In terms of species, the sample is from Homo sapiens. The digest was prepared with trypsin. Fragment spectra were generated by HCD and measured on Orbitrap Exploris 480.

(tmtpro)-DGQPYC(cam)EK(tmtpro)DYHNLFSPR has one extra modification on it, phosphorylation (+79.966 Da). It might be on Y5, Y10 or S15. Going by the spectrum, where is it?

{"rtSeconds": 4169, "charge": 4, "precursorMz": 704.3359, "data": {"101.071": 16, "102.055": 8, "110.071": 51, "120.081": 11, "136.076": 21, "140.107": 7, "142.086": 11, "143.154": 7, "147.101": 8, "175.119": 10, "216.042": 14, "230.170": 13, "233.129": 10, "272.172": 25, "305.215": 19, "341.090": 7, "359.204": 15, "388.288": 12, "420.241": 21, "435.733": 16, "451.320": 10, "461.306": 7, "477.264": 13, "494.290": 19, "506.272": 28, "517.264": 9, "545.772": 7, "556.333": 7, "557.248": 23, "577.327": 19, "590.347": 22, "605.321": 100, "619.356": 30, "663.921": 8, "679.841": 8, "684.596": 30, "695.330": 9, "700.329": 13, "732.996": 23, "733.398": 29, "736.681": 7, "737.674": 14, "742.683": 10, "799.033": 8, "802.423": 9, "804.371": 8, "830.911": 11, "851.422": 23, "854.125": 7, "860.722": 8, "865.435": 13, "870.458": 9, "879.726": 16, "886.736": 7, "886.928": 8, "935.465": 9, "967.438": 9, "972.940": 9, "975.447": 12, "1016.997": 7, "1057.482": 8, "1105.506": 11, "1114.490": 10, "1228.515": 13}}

Modified at Y10: (tmtpro)-DGQPYC(cam)EK(tmtpro)DY(ph)HNLFSPR. The assignment to Y10 agrees with y8^2 at 557.248, b9^2 at 851.422 and y9 at 1228.515, while the assignment to Y5 does not. The ion evidence from y4 at 506.272, y5 at 619.356 and y6 at 733.398 matches a modified Y10 and not a modification on S15.

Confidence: 99%
Fragment ions: {"y1": 175.119, "y2": 272.172, "y3": 359.204, "y4": 506.272, "y5": 619.356, "y6": 733.398, "y7": 870.458, "y7^2": 435.733, "y8^2": 557.248, "y9": 1228.515, "y10^2": 830.911, "y12^2": 975.447, "y14^2": 1105.506, "y16^3": 799.033, "b1": 420.241, "b2": 477.264, "b3": 605.321, "b5": 865.435, "b9^2": 851.422, "b10^2": 972.940, "y11-17^2": 886.928, "a3": 577.327, "parent-98^4": 679.841, "imm. Q": 101.071, "imm. E": 102.055, "imm. H": 110.071, "imm. F": 120.081, "imm. Y": 136.076, "imm. Y(ph)": 216.042, "tag ion": 305.215}